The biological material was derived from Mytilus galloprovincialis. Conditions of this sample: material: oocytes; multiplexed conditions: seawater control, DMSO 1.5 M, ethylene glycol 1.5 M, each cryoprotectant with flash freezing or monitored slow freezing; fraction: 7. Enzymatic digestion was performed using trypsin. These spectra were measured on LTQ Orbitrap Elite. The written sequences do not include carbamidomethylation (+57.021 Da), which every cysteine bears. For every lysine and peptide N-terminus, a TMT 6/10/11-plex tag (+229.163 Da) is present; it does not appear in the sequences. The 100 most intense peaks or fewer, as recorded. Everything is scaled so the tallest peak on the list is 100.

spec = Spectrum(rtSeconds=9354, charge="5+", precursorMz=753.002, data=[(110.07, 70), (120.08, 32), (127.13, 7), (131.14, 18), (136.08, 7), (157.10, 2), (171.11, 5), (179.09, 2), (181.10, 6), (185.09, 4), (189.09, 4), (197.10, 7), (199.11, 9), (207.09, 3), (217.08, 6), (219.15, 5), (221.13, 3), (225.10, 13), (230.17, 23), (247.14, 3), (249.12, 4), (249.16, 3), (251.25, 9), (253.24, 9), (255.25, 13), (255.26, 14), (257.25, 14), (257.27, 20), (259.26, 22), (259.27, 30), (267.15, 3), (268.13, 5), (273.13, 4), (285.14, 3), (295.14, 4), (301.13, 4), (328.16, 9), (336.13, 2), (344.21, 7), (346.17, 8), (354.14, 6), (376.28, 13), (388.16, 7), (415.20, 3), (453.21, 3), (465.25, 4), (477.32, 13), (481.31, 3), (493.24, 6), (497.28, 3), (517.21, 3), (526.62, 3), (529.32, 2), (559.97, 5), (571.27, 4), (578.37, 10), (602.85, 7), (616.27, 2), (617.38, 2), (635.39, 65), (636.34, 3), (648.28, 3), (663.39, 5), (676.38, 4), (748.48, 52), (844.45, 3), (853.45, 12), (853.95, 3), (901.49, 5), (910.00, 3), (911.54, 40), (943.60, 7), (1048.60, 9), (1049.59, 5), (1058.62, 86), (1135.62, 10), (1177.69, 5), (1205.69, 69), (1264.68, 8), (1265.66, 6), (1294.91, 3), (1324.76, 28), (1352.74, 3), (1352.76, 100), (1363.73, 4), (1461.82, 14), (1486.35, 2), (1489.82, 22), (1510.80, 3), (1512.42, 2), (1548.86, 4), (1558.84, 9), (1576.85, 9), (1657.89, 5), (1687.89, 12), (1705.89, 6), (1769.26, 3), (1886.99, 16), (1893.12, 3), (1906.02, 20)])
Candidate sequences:
1. NLKEN(deam)FFHSEISPTFFVESHYIGTTK, 98%
Mods: deamidation on N5
Molecular formula: C167[13C]12H265N36[15N]3O49
Intensity explained: 80%
Bonds covered: 22 of 25
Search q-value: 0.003
Protein match: Vitellogenin (MGAL_10B083961, A0A8B6F3S5)
Location: 1012-1037
Taxon: Mytilus galloprovincialis
Observed mass: 3759.974 Da
Residues whose order the peaks leave open: L2-E4, P13-T14
Explained peaks:
110.07 immonium H
120.08 immonium F
127.13 reporter ion
131.14 reporter ion
136.08 immonium Y
157.10 internal-SP-CO
171.11 internal-IG
181.10 internal-PT-H2O
185.09 internal-SP
189.09 internal-SE-CO
197.10 internal-HS-CO
199.11 internal-PT
207.09 internal-HS-H2O
217.08 internal-SE
219.15 internal-FV-CO
221.13 internal-TF-CO
225.10 internal-HS
230.17 intact tag
247.14 internal-FV
249.12 internal-TF
267.15 internal-FF-CO
273.13 internal-HY-CO
285.14 internal-FH
295.14 internal-FF
301.13 internal-HY
328.16 internal-PTF-H2O
336.13 internal-HSE-H2O
344.21 b1
346.17 internal-PTF
354.14 internal-HSE
376.28 y1
388.16 internal-SHY
453.21 internal-VESH
477.32 y2
493.24 internal-PTFF
497.28 b8+++
517.21 internal-ESHY
578.37 y3
617.38 y4-H2O
635.39 y4
748.48 y5
844.45 b10-H2O++
853.45 b10++
853.95 b10++ iso1
910.00 b11++
911.54 y6
943.60 b4
1048.60 y7
1058.62 b5
1135.62 y8
1177.69 a6
1205.69 b6
1264.68 y9
1324.76 a7
1352.76 b7
1363.73 y10
1461.82 a8
1489.82 b8
1510.80 y11
1548.86 a9
1558.84 b9-H2O
1576.85 b9
1657.89 y12
1687.89 b10-H2O
1705.89 b10
1906.02 b12